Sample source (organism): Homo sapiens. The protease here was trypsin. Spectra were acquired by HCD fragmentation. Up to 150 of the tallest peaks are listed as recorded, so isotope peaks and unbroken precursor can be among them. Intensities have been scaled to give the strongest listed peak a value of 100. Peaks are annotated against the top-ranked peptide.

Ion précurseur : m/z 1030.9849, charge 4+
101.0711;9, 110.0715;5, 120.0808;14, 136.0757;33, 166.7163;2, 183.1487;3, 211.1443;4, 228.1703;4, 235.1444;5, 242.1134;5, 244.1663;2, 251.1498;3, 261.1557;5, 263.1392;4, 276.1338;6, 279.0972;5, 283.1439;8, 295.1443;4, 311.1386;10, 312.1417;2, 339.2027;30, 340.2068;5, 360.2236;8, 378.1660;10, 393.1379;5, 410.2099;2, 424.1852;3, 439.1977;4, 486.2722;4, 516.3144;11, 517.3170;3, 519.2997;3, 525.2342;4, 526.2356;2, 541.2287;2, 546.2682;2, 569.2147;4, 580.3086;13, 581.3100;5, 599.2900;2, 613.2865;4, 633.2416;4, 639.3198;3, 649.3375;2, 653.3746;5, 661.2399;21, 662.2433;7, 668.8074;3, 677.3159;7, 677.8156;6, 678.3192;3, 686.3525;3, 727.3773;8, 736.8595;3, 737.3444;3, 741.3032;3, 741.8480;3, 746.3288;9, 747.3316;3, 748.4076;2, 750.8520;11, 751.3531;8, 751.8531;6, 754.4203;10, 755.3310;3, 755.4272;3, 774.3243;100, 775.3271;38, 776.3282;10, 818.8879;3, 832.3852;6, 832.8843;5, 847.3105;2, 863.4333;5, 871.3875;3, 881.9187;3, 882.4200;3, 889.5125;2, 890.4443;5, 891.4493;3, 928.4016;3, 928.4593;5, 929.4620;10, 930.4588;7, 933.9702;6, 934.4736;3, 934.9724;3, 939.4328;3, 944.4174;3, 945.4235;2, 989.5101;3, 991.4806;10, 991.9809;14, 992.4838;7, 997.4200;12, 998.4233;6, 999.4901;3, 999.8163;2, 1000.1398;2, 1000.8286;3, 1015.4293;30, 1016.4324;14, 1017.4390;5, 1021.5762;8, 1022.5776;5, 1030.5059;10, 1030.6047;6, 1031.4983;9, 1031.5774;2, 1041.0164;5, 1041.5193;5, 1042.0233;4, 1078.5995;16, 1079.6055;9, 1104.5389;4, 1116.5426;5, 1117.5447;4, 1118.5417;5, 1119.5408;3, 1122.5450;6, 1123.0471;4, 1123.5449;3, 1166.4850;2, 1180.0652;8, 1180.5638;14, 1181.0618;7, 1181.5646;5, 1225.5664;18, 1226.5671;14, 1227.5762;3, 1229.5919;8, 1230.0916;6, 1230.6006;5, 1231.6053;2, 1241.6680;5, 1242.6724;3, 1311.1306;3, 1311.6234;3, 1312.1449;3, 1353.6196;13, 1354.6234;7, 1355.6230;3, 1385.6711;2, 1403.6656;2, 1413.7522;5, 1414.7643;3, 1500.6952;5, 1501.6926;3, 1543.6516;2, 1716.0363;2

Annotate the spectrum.
* 261.1557 = y_2+ +NK
* 360.2236 = y_3+ +V
* 516.3144 = y_5+ +GV
* 653.3746 = y_6+ +H
* 754.4203 = y_7+ +T
* 1021.5762 = y_10+ +PGL
* 1078.5995 = y_11+ +G
* 1241.6680 = y_12+ +Y
* 1413.7522 = y_14+ +TA
* 933.9702 = y_18++
* 991.4806 = y_19++ +N[Deamidated]
* 1041.0164 = y_20++ +V
* 1122.5450 = y_21++ +Y
* 1180.0652 = y_22++ +D
* 1229.5919 = y_23++ +V
* 1311.1306 = y_24++ +Y
* 1116.5426 = y_31+++
* 279.0972 = b_2+ +YD
* 393.1379 = b_3+ +N
* 661.2399 = b_5+ +MH
* 774.3243 = b_6+ +I
* 928.4016 = b_8+ +PG
* 1015.4293 = b_9+ +S
* 1225.5664 = b_11+ +PL
* 613.2865 = b_11++
* 1353.6196 = b_12+ +Q
* 677.3159 = b_12++
* 1500.6952 = b_13+ +F
* 750.8520 = b_13++
* 832.3852 = b_14++ +Y
* 881.9187 = b_15++ +V
* 939.4328 = b_16++ +D
* 748.4076 = y_15-NH3++
* 997.4200 = b_9-H2O+
* 668.8074 = b_12-NH3++
* 741.8480 = b_13-H2O++
* 633.2416 = a_5+
* 746.3288 = a_6+
* 183.1487 = internal-IP-CO
* 211.1443 = internal-IP
* 235.1444 = internal-YV-CO
* 242.1134 = internal-PGS
* 251.1498 = internal-HI
* 263.1392 = internal-YV
* 276.1338 = internal-QF
* 283.1439 = internal-FY-CO
* 311.1386 = internal-FY
* 339.2027 = internal-PLQ
* 378.1660 = internal-YVD
* 410.2099 = internal-FYV
* 439.1977 = internal-QFY
* 486.2722 = internal-PLQF
* 525.2342 = internal-FYVD
* 541.2287 = internal-YVDY
* 580.3086 = internal-PGSPLQ
* 649.3375 = internal-PLQFY
* 101.0711 = imm Q
* 110.0715 = imm H
* 120.0808 = imm F
* 136.0757 = imm Y
* 312.1417 = internal-FY isotope
* 340.2068 = internal-PLQ isotope
* 517.3170 = y_5+ isotope
* 526.2356 = internal-FYVD isotope
* 581.3100 = internal-PGSPLQ isotope
* 662.2433 = b_5+ isotope
* 677.8156 = b_12++ isotope
* 678.3192 = b_12++ 2nd isotope
* 747.3316 = a_6+ isotope
* 751.3531 = b_13++ isotope
* 751.8531 = b_13++ 2nd isotope
* 755.4272 = y_7+ isotope
* 775.3271 = b_6+ isotope
* 776.3282 = b_6+ 2nd isotope
* 832.8843 = b_14++ isotope
* 882.4200 = b_15++ isotope
* 934.4736 = y_18++ isotope
* 934.9724 = y_18++ 2nd isotope
* 991.9809 = y_19++ isotope
* 992.4838 = y_19++ 2nd isotope
* 998.4233 = b_9-H2O+ isotope
* 1016.4324 = b_9+ isotope
* 1017.4390 = b_9+ 2nd isotope
* 1022.5776 = y_10+ isotope
* 1041.5193 = y_20++ isotope
* 1042.0233 = y_20++ 2nd isotope
* 1079.6055 = y_11+ isotope
* 1123.0471 = y_21++ isotope
* 1123.5449 = y_21++ 2nd isotope
* 1180.5638 = y_22++ isotope
* 1181.0618 = y_22++ 2nd isotope
* 1181.5646 = y_22++ 3rd isotope
* 1226.5671 = b_11+ isotope
* 1227.5762 = b_11+ 2nd isotope
* 1230.0916 = y_23++ isotope
* 1230.6006 = y_23++ 2nd isotope
* 1242.6724 = y_12+ isotope
* 1311.6234 = y_24++ isotope
* 1354.6234 = b_12+ isotope
* 1355.6230 = b_12+ 2nd isotope
* 1414.7643 = y_14+ isotope
* 1501.6926 = b_13+ isotope

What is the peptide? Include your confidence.
YDNMHIPGSPLQFYVDYVN[Deamidated]C[Carbamidomethyl]GHVTAYGPGLTHGVVNK
How sure: secure, 99%
Lower-ranked matches: none found

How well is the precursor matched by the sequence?
The calculated value is m/z 1030.9885, and the resulting error is -3.5 ppm.

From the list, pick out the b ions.
b2, b3, b5, b6, b8, b9, b11, b12, b13, b14, b15 and b16.

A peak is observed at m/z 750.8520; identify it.
m/z 750.8520 is assigned as b_13++, that is, the first 13 residues (YDNMHIPGSPLQF), charge 2+.

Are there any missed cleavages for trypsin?
It has none.